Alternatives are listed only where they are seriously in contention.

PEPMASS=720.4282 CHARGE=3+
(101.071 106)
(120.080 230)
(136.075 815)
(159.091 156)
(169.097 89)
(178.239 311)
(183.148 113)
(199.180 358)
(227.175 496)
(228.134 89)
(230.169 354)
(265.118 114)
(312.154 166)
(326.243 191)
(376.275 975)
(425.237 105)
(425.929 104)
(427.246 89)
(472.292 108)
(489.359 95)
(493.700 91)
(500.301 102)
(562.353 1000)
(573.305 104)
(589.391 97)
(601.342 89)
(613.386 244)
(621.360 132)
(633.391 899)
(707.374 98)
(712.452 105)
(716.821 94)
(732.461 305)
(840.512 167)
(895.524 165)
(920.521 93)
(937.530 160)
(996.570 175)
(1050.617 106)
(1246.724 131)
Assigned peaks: y1 +K(+229.16) 376.275; y2 +W 562.353; y3 +A 633.391; y4 +V 732.461; y5 +Y 895.524; y6 +T 996.570; b2 +LL 227.175; b3 +V 326.243; b9 937.530; b10 +I 1050.617; a2 199.180; internal TY 265.118; internal PVD 312.154; internal PVDI 425.237; imm(Y) 136.075; imm(W) 159.091; cleaved tag 230.169
Assignment: LLVVSNPVDILTYVAWK(+229.16)
P(correct): 0.98
Modifications: a TMT 6/10/11-plex tag on K17; Elemental formula: C101[13C]4H168N21[15N]O26; Precursor mass error: +1.1 ppm; Share of listed intensity explained: 69%; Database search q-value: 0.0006

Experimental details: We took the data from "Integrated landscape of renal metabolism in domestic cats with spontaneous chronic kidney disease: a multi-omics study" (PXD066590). Sample: Felis catus. Recorded for this sample: material: kidney cortex. Protease: trypsin. Measurements were performed with Orbitrap Fusion Lumos as the instrument.